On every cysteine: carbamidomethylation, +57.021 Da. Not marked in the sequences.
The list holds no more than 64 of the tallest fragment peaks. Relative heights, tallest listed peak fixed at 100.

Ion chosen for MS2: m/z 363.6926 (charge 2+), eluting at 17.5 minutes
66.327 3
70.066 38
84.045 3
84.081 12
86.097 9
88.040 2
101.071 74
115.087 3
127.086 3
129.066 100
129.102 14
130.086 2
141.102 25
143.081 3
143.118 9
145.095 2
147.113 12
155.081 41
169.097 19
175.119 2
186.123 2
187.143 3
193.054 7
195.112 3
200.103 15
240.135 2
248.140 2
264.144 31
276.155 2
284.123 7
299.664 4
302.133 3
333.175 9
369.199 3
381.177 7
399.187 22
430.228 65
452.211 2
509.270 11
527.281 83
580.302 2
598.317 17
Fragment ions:
m/z 70.066: P immonium
m/z 84.081: K-NH3 immonium
m/z 101.071: a2
m/z 115.087: internal AA-CO
m/z 127.086: internal PG-CO
m/z 129.066: b2
m/z 129.102: y1-H2O
m/z 130.086: y1-NH3
m/z 141.102: internal AP-CO
m/z 143.081: internal AA
m/z 147.113: y1
m/z 155.081: internal PG
m/z 169.097: internal AP
m/z 195.112: internal PP
m/z 200.103: b3
m/z 240.135: internal AAP
m/z 264.144: y5^2
m/z 276.155: y2
m/z 284.123: internal PGQ[Deamidated]
m/z 299.664: y6^2
m/z 333.175: y3
m/z 381.177: internal PPGQ[Deamidated]
m/z 430.228: y4
m/z 527.281: y5
m/z 598.317: y6
Top candidate: GAAPPGQ[Deamidated]K
Reliability: high, 99%
PTMs: deamidation on Q7; Elemental formula: C31H51N9O11; Monoisotopic mass: 725.3708 Da; Precursor mass error: -0.2 ppm

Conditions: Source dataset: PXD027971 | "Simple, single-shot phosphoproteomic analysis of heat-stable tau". Species in the dataset: Macaca mulatta and Rattus norvegicus. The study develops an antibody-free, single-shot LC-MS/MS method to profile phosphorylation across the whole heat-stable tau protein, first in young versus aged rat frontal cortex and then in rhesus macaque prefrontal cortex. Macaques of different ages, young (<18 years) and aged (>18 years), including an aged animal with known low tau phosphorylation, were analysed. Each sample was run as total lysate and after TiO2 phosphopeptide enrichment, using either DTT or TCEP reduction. Sample details: material: dorsolateral prefrontal cortex; time: 15.5 years of age; age group: young; extract: heat-stable fraction, total lysate (unenriched). Protein cleavage by trypsin. Instrument used: Q Exactive.